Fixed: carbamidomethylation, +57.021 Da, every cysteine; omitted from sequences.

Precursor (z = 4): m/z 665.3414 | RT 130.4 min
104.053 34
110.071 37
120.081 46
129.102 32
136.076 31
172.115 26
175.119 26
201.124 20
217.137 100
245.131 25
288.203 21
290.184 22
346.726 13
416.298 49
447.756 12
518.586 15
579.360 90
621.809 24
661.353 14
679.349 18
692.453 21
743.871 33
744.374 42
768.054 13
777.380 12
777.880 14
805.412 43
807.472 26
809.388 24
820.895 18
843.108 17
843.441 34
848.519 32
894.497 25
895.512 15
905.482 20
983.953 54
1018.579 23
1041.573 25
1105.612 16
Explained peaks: y(1) = 175.119 | y(2) = 288.203 | y(3) = 416.298 | y(4) = 579.360 | y(4) 2+ = 290.184 | y(5) = 692.453 | y(5) 2+ = 346.726 | y(6) = 807.472 | y(7) = 894.497 | y(7) 2+ = 447.756 | y(8) = 1041.573 | y(12) 2+ = 777.380 | y(12) 3+ = 518.586 | y(13) 2+ = 820.895 | y(19) 3+ = 805.412 | y(20) 3+ = 843.108 | b(2) = 245.131 | b(7) = 905.482 | b(8) = 1018.579 | b(9) = 1105.612 | b(11) 2+ = 679.349 | b(12) 2+ = 743.871 | b(13) 2+ = 809.388 | b(16) 2+ = 983.953 | a(2) = 217.137 | int. IS = 201.124 | immonium M = 104.053 | immonium H = 110.071 | immonium F = 120.081 | immonium Y = 136.076 | b(12) 2+ isotope = 744.374 | y(12) 2+ isotope = 777.880 | y(20) 3+ isotope = 843.441
Peptide candidates: {"MIIYRDLISHDEMFSDIYKIR": 0.99}
PTMs: none | Molecular formula: C120H188N30O34S2 | Calculated mass: 2657.3346 Da | From protein: Translationally-controlled tumor protein (TPT1, P13693) | Location: 1-21 | Measured neutral mass: 2657.336 Da | Residues whose order the peaks leave open: I3-L7, H10-D11

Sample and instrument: The sample originates from Homo sapiens. Sample conditions: material: UPS1 protein standard spike-in; dose: 100 fmol UPS1; method: Q Exactive shotgun LC-MS/MS. The protease here was trypsin. Precursors were fragmented using HCD.